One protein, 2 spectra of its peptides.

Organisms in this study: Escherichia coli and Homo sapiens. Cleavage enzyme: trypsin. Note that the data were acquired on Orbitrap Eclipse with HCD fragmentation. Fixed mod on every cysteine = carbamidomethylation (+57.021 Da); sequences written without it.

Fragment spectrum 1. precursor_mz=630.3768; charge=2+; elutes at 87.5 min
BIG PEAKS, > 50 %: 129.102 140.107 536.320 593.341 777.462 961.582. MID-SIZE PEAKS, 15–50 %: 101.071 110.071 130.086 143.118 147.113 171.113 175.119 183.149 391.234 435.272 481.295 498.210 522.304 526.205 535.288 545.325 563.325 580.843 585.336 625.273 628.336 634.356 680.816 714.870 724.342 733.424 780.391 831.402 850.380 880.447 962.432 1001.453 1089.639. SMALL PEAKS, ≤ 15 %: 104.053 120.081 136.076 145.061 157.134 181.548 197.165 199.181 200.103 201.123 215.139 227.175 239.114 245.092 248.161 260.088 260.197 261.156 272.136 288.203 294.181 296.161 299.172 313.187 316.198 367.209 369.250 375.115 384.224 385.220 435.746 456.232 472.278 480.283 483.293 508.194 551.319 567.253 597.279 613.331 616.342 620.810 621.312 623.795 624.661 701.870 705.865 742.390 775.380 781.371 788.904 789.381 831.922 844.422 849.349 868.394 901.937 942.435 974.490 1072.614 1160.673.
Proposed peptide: VAQK(+56.03)K(+56.03)ASFLR [0.90]
Peak identities: [(777.462, "y_6"), (593.341, "y_5"), (961.582, "y_7"), (536.320, "y_8-H2O^2"), (522.304, "y_4"), (1089.639, "y_8"), (175.119, "y_1"), (101.071, "immonium Q"), (545.325, "y_8^2"), (435.272, "y_3"), (481.295, "y_7^2"), (171.113, "b_2"), (143.118, "a_2"), (580.843, "y_9^2"), (483.293, "b_4"), (288.203, "y_2"), (1072.614, "y_8-NH3"), (299.172, "b_3"), (120.081, "immonium F"), (384.224, "int. AQK(+56.03)"), (1160.673, "y_9")]

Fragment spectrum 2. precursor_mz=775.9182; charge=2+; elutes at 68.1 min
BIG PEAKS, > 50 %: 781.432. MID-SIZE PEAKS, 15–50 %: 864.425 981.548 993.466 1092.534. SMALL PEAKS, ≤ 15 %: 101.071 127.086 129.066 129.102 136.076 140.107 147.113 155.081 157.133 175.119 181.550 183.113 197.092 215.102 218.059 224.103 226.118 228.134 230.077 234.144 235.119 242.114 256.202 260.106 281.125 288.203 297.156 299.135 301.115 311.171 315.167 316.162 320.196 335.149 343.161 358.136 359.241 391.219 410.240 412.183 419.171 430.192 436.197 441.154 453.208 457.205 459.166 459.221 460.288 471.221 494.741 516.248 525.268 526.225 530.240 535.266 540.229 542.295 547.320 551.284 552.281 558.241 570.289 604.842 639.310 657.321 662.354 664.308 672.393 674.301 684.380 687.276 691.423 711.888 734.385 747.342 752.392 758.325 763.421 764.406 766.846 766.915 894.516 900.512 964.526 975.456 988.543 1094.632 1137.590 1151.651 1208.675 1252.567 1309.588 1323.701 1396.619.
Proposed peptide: GAVDGGLSIPHSTK(+56.03)R [0.90]
Peak identities: [(781.432, "y_6"), (981.548, "y_8"), (1208.675, "y_11"), (1323.701, "y_12"), (894.516, "y_7"), (175.119, "y_1"), (547.320, "y_4"), (639.310, "b_8-H2O"), (1151.651, "y_10"), (604.842, "y_11^2"), (764.406, "y_6-NH3"), (1094.632, "y_9"), (684.380, "y_5"), (343.161, "b_4"), (570.289, "b_7"), (657.321, "b_8"), (662.354, "y_12^2"), (542.295, "a_7"), (228.134, "b_3"), (766.915, "precursor-H2O^2"), (230.077, "int. DGG"), (711.888, "y_13^2"), (752.392, "b_9-H2O"), (460.288, "y_3"), (129.066, "b_2"), (315.167, "a_4"), (552.281, "b_7-H2O"), (457.205, "b_6"), (359.241, "y_2"), (763.421, "y_6-H2O"), (235.119, "int. PH"), (215.102, "int. VD"), (101.071, "a_2"), (964.526, "y_8-NH3")]

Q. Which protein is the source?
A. Large ribosomal subunit protein uL18 (RPL5, P46777, Homo sapiens).

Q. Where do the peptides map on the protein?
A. GAVDGGLSIPHSTKR (165-179), VAQKKASFLR (280-289).

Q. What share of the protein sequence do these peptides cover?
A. 25 of 297 amino acid residues (8%).